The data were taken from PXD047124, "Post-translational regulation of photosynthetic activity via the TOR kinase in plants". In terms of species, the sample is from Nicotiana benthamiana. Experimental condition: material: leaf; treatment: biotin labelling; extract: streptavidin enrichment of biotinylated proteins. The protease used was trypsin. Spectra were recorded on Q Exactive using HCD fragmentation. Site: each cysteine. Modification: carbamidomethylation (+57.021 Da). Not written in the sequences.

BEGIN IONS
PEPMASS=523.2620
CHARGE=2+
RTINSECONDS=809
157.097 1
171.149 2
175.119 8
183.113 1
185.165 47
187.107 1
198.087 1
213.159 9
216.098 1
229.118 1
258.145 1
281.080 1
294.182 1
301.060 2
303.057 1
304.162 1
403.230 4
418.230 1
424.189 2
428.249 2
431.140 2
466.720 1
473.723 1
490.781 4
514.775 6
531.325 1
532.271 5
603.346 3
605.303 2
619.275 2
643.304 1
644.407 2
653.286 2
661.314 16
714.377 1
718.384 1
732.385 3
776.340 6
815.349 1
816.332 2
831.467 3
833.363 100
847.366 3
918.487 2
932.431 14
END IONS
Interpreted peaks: [(157.097, "internal VG"), (175.119, "y1"), (185.165, "a2"), (213.159, "b2"), (229.118, "internal EV"), (304.162, "y2"), (403.230, "y3"), (431.140, "internal GDEE"), (466.720, "y8²⁺"), (532.271, "y4"), (661.314, "y5"), (776.340, "y6"), (815.349, "y7-H2O"), (816.332, "y7-NH3"), (833.363, "y7"), (932.431, "y8")]
Putative peptide: LVGDEEVER 99%
Modified residues: none; Calculated mass: 1044.5088 Da; Bonds covered: 8 of 8; Precursor neutral mass: 1044.509 Da; Stretches of unproven order: none